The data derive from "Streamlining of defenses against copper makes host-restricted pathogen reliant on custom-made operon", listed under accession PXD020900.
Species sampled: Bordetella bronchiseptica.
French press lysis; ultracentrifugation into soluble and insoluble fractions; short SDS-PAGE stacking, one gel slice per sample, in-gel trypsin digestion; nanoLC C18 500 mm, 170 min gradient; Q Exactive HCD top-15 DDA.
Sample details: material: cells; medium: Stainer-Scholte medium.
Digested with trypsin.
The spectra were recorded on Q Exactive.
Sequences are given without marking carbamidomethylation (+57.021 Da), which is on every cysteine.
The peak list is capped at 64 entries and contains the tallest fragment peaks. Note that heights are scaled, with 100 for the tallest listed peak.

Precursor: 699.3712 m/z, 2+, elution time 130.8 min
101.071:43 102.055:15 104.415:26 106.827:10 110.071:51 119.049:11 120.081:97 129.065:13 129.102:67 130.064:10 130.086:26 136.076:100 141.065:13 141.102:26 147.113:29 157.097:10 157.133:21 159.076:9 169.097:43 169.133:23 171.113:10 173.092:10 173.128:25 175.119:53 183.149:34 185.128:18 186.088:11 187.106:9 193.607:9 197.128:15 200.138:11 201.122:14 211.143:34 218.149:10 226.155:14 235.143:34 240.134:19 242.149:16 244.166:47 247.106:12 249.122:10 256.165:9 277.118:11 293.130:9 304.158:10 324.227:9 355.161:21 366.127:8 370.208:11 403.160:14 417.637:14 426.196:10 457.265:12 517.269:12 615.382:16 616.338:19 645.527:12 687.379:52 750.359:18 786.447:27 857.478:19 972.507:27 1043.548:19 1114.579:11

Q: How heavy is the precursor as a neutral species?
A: Subtract 1.00728 from the m/z and multiply the result by 2: 1396.728 Da.

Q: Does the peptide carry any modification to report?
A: No, none.

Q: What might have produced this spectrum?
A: VSPAADAVAVVQDR
Estimated confidence: 99%

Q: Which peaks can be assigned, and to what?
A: 101.071 -> imm. Q; 169.097 -> b2-H2O; 175.119 -> y1; 187.106 -> b2; 240.134 -> int(PAA); 242.149 -> int(AVA); 256.165 -> a3; 355.161 -> int(PAAD); 426.196 -> int(PAADA); 517.269 -> y4; 616.338 -> y5; 687.379 -> y6; 786.447 -> y7; 857.478 -> y8; 972.507 -> y9; 1043.548 -> y10; 1114.579 -> y11